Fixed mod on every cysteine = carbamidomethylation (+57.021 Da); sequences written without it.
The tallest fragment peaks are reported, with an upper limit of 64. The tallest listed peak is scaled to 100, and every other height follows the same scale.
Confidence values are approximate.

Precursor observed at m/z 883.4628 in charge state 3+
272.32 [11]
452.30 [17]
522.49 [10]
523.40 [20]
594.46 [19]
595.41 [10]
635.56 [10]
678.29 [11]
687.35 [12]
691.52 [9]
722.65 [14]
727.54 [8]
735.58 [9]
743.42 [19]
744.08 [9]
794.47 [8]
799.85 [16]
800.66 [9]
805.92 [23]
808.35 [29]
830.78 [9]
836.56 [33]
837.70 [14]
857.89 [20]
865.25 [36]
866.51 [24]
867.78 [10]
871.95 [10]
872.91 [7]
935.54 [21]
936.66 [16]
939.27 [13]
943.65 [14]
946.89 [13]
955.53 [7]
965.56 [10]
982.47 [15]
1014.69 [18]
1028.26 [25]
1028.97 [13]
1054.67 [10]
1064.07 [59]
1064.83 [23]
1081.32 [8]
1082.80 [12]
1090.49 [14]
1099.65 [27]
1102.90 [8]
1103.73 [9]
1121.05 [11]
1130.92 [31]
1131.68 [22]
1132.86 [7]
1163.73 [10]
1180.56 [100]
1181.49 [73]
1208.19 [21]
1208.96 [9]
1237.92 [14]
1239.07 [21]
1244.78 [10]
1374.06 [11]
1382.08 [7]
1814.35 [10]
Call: AYPLADAQLTNTILEVVNQAANYR, strong, 90%
Chemical formula: C117H186N32O38; Precursor error: +2.3 ppm; Explained intensity: 25%; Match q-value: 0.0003; From protein: Ribosomal protein eL8/eL30/eS12/Gadd45 domain-containing protein (SELMODRAFT_159569, D8SZ02); Measured neutral mass: 2647.367 Da; Residues whose order the peaks leave open: A1-L4, A5-L9, T10-L14, N18-Q19, N22-Y23
Fragment assignments: y3 at 452.30; y4 at 523.40; y5 at 594.46; y5 isotope at 595.41; b14++ at 743.42; b15++ at 808.35; y7 at 836.56; y7 isotope at 837.70; b16++ at 857.89; y8 at 935.54; b9 at 943.65; b19++ at 1028.26; b20-H2O++ at 1054.67; y20++ at 1102.90; y10 at 1163.73; b23++ at 1237.92

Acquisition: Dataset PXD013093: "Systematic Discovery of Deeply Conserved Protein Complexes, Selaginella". Origin (species): Selaginella moellendorffii. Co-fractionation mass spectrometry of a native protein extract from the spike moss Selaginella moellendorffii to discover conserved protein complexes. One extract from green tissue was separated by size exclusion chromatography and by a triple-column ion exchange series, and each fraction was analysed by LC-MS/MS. Experimental condition: run type: fraction series; material: green tissue; extract: native protein extract, size exclusion chromatography; fraction: SEC fraction 30. The protein sample was treated with trypsin for digestion. Instrument = Orbitrap Fusion Lumos. MS2 resolution: low (0.5 m/z tolerance).